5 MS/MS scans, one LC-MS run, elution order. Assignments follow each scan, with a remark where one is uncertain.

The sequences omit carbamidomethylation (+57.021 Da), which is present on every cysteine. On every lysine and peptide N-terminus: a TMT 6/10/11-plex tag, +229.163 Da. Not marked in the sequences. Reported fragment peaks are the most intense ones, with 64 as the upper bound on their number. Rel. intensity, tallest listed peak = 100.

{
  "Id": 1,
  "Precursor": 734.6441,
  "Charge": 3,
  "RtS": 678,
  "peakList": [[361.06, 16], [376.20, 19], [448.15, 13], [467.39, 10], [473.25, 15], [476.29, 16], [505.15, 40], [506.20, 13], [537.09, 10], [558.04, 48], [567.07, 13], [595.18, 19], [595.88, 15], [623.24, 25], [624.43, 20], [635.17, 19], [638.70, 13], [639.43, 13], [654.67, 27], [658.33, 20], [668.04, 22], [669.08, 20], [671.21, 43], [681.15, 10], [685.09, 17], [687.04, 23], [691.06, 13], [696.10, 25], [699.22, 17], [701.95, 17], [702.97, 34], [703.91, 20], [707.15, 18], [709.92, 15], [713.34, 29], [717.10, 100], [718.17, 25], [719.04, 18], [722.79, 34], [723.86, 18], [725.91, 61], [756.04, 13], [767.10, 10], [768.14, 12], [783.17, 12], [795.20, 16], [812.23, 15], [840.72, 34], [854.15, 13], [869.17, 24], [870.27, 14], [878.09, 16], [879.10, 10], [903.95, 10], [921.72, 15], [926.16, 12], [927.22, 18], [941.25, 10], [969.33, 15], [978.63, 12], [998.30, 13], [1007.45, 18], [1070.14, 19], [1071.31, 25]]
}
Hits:
#1 GSYGSGGSSYGSGGGSYGSGGGGGG (prob. 90%)
Modified residues: only the fixed ones
Cleavages seen: 12 of 24
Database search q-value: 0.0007
Termini: one end was not made by the enzyme
Residues whose order the peaks leave open: G1-Y3, G4-S5, G11-S12, G15-S16
Peaks accounted for: y(6) 361.06, y(7) 448.15, y(8) 505.15, y(8) iso1 506.20, b(3) 537.09, b(12)²⁺ 638.70, y(9) 668.04, b(5) 681.15, b(7) 795.20, y(11) 812.23, y(12) 869.17, y(12) iso1 870.27, y(13) 926.16, b(9) 969.33, y(15) 1070.14

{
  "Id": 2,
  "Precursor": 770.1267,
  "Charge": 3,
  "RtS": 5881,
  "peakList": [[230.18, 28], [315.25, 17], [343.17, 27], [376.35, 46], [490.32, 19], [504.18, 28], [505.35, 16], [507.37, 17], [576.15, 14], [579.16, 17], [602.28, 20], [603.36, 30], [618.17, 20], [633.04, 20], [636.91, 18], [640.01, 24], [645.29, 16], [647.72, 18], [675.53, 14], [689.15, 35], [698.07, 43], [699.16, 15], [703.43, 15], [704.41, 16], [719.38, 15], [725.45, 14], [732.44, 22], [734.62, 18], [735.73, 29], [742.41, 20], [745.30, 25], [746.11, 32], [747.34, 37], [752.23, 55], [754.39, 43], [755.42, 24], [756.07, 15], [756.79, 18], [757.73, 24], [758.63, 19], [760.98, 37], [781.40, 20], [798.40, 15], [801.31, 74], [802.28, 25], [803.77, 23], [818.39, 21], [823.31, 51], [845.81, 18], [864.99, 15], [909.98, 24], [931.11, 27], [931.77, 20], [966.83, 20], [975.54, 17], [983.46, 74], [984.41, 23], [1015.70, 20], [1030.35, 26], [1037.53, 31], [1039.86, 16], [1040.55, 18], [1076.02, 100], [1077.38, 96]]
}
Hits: not identified

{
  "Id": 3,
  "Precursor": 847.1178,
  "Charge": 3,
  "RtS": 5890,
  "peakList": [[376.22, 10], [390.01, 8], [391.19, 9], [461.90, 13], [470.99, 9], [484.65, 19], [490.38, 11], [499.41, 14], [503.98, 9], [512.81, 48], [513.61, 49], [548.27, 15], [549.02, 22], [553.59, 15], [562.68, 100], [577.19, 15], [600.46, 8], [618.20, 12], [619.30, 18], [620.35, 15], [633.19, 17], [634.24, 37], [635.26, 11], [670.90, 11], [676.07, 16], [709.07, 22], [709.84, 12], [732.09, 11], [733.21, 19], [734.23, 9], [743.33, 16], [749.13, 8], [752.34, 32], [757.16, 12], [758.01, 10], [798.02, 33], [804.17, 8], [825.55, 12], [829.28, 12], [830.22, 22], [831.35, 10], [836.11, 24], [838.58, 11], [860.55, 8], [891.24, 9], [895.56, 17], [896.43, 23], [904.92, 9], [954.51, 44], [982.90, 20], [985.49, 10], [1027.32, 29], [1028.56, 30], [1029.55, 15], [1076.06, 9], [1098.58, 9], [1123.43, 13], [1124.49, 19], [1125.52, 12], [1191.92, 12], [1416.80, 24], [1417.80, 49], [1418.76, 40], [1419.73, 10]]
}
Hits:
#1 MAWPDHGVPEYPTPILAFLR (prob. 60%)
Peaks accounted for: b(7)²⁺ 512.81, b(8)²⁺ 562.68, b(3) 618.20, y(5) 619.30, y(12)²⁺ 709.07, b(11)²⁺ 757.16, y(7) 829.28, b(5) 830.22, b(5) iso1 831.35, b(14)-H2O²⁺ 895.56, b(8) 1123.43, y(12) 1416.80

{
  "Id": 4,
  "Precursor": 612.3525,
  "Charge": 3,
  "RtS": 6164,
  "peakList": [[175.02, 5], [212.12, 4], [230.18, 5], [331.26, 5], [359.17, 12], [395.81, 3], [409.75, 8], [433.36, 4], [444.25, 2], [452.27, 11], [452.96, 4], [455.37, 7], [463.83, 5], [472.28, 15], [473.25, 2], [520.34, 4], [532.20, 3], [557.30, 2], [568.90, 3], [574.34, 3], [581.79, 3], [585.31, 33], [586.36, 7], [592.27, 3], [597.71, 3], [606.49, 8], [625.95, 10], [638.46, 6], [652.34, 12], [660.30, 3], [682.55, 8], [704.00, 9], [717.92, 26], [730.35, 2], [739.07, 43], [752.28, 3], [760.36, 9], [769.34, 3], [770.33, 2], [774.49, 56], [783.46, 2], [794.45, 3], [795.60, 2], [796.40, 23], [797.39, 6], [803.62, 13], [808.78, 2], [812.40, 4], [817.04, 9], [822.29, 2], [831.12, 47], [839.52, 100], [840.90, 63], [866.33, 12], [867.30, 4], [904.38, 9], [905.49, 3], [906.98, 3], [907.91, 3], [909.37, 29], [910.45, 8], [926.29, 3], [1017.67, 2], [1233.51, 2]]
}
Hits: unidentified

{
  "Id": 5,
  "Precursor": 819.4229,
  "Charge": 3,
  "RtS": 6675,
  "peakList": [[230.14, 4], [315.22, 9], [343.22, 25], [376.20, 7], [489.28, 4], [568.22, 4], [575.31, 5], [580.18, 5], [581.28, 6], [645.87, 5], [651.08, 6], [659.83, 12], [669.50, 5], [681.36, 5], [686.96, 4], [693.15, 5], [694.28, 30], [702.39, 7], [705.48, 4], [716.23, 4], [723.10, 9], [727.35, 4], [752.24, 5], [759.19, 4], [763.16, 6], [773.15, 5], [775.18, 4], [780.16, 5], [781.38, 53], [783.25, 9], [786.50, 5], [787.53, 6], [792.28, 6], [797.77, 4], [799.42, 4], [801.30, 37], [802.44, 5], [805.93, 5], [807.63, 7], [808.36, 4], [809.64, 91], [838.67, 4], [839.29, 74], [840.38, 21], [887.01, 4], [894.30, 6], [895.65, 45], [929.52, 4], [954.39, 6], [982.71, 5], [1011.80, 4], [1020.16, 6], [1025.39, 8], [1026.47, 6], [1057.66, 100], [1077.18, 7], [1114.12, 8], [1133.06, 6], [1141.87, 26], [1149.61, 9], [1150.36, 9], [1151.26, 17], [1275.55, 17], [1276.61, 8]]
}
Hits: no reliable match

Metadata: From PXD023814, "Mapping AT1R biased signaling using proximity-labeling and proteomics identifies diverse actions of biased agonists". Source organism: Homo sapiens. The digestion used trypsin. The data were collected using CID fragmentation. MS2 resolution: low (0.5 m/z tolerance).